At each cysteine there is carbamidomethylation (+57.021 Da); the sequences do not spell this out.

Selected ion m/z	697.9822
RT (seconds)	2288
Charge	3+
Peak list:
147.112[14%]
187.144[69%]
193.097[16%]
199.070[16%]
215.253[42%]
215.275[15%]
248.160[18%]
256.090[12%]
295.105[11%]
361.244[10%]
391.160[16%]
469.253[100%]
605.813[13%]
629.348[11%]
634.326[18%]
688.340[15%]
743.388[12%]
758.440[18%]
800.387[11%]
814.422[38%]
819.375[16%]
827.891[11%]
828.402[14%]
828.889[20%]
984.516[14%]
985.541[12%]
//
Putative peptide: ESGYGSEDGPEGIANHMITK
Estimated probability: 99%
Mass error: +1.6 ppm
Intensity explained: 34%
Bond coverage: 9 of 19
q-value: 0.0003
Precursor neutral mass: 2090.925 Da
Residues whose order the peaks leave open: E1-D8, P10-E11, G12-I13, H16-M17
Fragment annotation: 147.112 y1+ | 199.070 b2-H2O+ | 248.160 y2+ | 256.090 b3-H2O+ | 361.244 y3+ | 605.813 y11++ | 629.348 y5+ | 634.326 y12++ | 743.388 y6+ | 814.422 y7+ | 819.375 y16-H2O++ | 984.516 y9+

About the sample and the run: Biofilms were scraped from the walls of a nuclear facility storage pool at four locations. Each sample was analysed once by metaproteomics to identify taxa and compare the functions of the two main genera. Experimental condition: organism: biofilm bacterial community (Sphingomonas, Caulobacter, Acidovorax); material: biofilm scraped from pool wall; setting: storage pool for radioactive materials in a nuclear facility. Protein digestion was performed with trypsin. Run on Q Exactive HF.